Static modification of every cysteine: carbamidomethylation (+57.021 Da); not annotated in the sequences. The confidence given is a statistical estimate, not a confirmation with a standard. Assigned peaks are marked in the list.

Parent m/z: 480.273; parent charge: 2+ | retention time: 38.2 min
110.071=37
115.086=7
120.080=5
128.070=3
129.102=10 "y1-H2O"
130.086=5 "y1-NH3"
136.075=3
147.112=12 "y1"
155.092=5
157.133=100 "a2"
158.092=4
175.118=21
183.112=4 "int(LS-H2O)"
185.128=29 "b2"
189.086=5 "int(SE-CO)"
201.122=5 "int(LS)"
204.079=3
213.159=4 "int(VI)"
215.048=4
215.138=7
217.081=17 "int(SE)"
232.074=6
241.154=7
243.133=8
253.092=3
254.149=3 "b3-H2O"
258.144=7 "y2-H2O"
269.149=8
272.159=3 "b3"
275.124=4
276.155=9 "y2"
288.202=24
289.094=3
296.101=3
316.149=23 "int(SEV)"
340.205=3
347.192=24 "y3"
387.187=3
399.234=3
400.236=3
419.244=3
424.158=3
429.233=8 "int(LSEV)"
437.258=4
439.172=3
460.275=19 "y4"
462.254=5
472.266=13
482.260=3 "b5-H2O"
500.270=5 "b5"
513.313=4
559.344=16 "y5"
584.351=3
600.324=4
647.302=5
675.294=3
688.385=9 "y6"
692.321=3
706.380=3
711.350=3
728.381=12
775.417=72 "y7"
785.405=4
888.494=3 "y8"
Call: ALSEVIAEK
Posterior probability: 0.99
Lower-ranked matches: none in contention
Monoisotopic mass: 958.5335 Da; Intensity explained: 61%; Cleavages seen: 8 of 8; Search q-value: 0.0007; Measured neutral mass: 958.531 Da; Order taken from the database: none

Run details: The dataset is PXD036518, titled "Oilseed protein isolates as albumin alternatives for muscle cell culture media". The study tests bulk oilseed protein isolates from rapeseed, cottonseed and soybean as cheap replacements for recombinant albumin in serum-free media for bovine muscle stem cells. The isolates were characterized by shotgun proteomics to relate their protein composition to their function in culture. Sample details: organism: Brassica napus; material: rapeseed protein isolate; extract: alkaline extraction, acid precipitation, soluble at pH 7.2, ultrafiltration 3 kDa. Digestion protease: trypsin. Instrument: Orbitrap Exploris 480 (fragmentation by HCD).